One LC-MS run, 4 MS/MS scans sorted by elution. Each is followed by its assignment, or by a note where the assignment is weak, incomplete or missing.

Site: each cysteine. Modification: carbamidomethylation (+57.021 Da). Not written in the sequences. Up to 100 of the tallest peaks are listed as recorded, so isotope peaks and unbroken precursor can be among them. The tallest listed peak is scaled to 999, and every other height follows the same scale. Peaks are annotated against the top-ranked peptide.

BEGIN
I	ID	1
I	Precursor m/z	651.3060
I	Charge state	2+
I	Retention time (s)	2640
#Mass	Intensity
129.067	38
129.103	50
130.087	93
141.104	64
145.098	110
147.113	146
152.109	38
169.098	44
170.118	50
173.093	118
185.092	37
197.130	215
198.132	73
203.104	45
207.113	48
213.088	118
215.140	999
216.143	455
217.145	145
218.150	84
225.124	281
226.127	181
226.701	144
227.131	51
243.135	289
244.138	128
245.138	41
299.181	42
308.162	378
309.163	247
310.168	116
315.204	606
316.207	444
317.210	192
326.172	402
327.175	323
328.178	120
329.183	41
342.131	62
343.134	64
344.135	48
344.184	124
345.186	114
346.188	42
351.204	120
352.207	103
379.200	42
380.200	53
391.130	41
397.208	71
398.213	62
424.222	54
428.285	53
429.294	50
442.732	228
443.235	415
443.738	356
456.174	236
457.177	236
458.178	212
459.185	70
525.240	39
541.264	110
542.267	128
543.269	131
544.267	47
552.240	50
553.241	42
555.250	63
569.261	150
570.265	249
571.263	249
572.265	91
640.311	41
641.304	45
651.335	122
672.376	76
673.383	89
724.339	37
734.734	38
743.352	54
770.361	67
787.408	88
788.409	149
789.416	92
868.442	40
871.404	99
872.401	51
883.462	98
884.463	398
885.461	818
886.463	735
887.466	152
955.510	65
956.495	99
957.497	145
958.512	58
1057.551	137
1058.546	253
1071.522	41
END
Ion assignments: 147.113: y1; 424.222: y4; 770.361: y7; 871.404: y8; 1071.522: y10; 129.103: y1-H2O; 130.087: y1-NH3; 213.088: b2-H2O; 203.104: a2; 872.401: y8 13C
Possible sequences:
1. ETSLTNTMGGYK (toss-up)
2. ETLSTNTMGGYK (long shot)
These differ by one swap of neighbours.

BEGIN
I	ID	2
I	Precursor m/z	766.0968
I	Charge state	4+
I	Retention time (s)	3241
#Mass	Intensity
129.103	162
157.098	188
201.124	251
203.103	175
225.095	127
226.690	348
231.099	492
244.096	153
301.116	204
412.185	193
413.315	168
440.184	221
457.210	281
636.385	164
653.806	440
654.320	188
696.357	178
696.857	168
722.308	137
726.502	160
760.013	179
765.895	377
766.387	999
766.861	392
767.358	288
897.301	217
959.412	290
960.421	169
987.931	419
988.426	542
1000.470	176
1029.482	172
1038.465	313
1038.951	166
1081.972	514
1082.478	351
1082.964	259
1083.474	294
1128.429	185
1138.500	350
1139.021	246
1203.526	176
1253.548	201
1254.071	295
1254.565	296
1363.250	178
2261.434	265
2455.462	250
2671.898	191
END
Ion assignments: 959.412: y17++; 987.931: y18++; 1038.465: y19++; 1081.972: y20++; 1138.500: y21++; 1253.548: y23++; 157.098: b2; 457.210: b5; 440.184: b5-NH3; 129.103: a2; 301.116: int GNE; 988.426: y18++ 13C; 1082.478: y20++ 13C
Possible sequences:
1. VGGNEVTELSTGSSGHDSSLFEDKNDHDK (very likely)
Chemical formula: C125H193N37O53
Theoretical neutral mass: 3060.3544 Da
Backbone bonds with an ion: 8 of 28
Source protein: Bromodomain-containing protein 7 (BRD7, Q9NPI1)
Stretches of unproven order: V1-G2, G3-E5, T7-E8, S13-K29

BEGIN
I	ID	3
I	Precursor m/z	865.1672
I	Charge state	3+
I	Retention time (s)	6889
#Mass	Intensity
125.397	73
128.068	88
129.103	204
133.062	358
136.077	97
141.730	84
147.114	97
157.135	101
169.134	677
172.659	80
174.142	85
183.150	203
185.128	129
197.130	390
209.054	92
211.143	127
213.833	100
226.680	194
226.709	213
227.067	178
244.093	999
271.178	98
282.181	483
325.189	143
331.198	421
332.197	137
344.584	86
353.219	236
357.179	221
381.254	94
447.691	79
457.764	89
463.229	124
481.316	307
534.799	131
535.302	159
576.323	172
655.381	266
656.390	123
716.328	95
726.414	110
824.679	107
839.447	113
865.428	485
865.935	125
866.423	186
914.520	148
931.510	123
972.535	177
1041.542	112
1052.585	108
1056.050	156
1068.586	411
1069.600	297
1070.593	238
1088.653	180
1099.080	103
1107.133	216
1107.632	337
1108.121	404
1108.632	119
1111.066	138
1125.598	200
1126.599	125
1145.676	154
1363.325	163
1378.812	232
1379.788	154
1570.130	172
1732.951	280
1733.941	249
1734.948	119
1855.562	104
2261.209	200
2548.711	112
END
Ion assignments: 147.114: y1; 463.229: y4; 576.323: y5; 914.520: y9; 457.764: y9++; 1068.586: y11; 534.799: y11++; 1125.598: y12; 1732.951: y19; 1107.133: y24++; 185.128: b2; 282.181: b3; 381.254: b4; 129.103: y1-H2O; 157.135: a2; 271.178: int AAK; 325.189: int GPLG; 353.219: int PIAA; 481.316: int PIAAK; 535.302: y11++ 13C; 1107.632: y24++ 13C; 1126.599: y12 13C; 1733.941: y19 13C; 1734.948: y19 13C2
Possible sequences:
1. IAPVPIAAKPVGSGPLGPGPAGLLMGQK (very likely)
Chemical formula: C119H201N31O31S
Theoretical neutral mass: 2592.4825 Da
Backbone bonds with an ion: 10 of 27
Source protein: Krueppel-like factor 15 (KLF15, Q9UIH9)
Stretches of unproven order: I1-A2, P5-K9, P10-L16, P18-G19, P20-L23, M25-Q27
Probably mixed in: DQLQTFSEEHPVLLTEAPLNPSK [z=3] - 244.093: b2; 331.198: y3; 357.179: b3; 655.381: y6; 726.414: y7; 1069.600: y10

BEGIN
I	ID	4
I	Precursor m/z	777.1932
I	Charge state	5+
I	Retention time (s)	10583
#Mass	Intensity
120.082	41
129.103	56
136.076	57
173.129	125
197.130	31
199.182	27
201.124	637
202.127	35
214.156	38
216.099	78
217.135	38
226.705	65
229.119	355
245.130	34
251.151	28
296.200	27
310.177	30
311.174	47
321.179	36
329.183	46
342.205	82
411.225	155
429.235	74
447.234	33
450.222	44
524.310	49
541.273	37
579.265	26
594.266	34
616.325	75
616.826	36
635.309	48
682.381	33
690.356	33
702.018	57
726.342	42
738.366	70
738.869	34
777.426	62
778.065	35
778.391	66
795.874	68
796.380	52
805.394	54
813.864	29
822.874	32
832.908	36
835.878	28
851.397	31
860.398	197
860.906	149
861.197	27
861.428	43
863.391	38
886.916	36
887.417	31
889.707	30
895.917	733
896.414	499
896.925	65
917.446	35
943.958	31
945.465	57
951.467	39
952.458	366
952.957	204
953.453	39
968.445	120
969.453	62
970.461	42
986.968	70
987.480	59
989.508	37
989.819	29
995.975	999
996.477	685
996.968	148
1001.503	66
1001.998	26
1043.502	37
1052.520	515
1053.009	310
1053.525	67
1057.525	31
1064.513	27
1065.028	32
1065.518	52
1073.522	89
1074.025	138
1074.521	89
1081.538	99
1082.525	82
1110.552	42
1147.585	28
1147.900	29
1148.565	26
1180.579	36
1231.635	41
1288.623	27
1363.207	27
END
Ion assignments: 310.177: y2; 447.234: y3; 690.356: y5; 805.394: y6; 968.445: y7; 1081.538: y8; 541.273: y8++; 951.467: y15++; 1073.522: y17++; 1147.585: y28+++; 201.124: b2; 329.183: b3; 129.103: y1-H2O; 1064.513: y8-NH3; 861.428: y14-NH3++; 1065.028: y17-NH3++; 311.174: b3-H2O; 173.129: a2; 682.381: int PKLDDI; 120.082: immonium F; 136.076: immonium Y; 202.127: b2 13C; 969.453: y7 13C; 970.461: y7 13C2; 1074.025: y17++ 13C; 1074.521: y17++ 13C2
Possible sequences:
1. LSQILTDFPKLDDIHPFYADLMNILYDKDHYK (very likely)
Chemical formula: C181H269N41O52S
Theoretical neutral mass: 3880.9386 Da
Backbone bonds with an ion: 11 of 31
Source protein: GTP-binding protein 4 (GTPBP4, Q9BZE4)
Stretches of unproven order: L1-S2, L5-H15, P16-F17, Y18-I24, K28-D29, Y31-K32
Probably mixed in: DIISIAEDEDLRVHFEESSK [z=3] - 229.119: b2; 321.179: y3; 342.205: b3; 429.235: b4; 450.222: y4; 579.265: y5; 863.391: y7

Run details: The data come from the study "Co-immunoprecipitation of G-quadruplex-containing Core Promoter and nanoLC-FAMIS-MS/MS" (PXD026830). This one is from Homo sapiens. The study asks how G-quadruplex structures in core promoter DNA influence transcription by identifying nuclear proteins that bind a biotin-labeled G4-forming core promoter DNA. Pull-downs with HEK293T nuclear extract were done with or without the G4-stabilizing ligand TMPyP4 (20 µM). Sample conditions: strain: HEK293T; material: nuclear extract; extract: pull-down with biotinylated G4-containing core promoter DNA; treatment: vehicle (DMSO). Protein cleavage by trypsin. Peptides were fragmented with HCD and the spectra were recorded on Orbitrap Exploris 480.